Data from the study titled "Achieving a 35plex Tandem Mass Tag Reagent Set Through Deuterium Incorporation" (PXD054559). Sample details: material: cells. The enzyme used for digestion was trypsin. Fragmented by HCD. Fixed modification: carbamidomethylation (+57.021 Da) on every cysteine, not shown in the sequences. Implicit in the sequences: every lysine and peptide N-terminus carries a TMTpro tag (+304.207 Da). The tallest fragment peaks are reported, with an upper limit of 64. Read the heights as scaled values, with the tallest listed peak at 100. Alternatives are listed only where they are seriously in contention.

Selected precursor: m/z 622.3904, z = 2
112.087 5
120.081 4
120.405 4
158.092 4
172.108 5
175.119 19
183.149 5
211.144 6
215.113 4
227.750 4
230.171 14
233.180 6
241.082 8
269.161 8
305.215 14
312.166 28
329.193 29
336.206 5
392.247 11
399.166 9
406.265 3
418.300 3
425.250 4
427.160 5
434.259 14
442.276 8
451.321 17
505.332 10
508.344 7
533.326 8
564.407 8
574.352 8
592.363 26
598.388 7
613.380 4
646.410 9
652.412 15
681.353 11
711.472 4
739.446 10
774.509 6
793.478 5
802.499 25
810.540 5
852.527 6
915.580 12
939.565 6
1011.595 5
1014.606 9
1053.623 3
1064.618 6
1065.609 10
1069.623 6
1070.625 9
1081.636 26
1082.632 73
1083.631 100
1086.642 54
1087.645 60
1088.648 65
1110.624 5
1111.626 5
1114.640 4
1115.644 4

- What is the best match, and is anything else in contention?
  SLSPILPGR (confidence 0.99)

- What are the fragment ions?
  329.193 (y(3)), 312.166 (y(3)-NH3), 592.363 (b(3)), 802.499 (b(5)), 175.119 (y(1)), 652.412 (y(6)), 305.215 (cleaved tag), 915.580 (b(6)), 392.247 (b(1)), 739.446 (y(7)), 505.332 (b(2)), 574.352 (b(3)-H2O), 442.276 (y(4)), 852.527 (y(8)), 112.087 (R-NH3 immonium), 425.250 (y(4)-NH3), 158.092 (y(1)-NH3), 613.380 (precursor-H2O++), 215.113 (y(2)-NH3)

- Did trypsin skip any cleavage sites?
  None present.

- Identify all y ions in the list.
  y1, y3, y4, y6, y7 and y8.

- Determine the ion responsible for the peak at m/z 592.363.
  The m/z 592.363 peak is b(3), meaning the first 3 residues (SLS), charge 1+.

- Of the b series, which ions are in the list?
  b1, b2, b3, b5 and b6.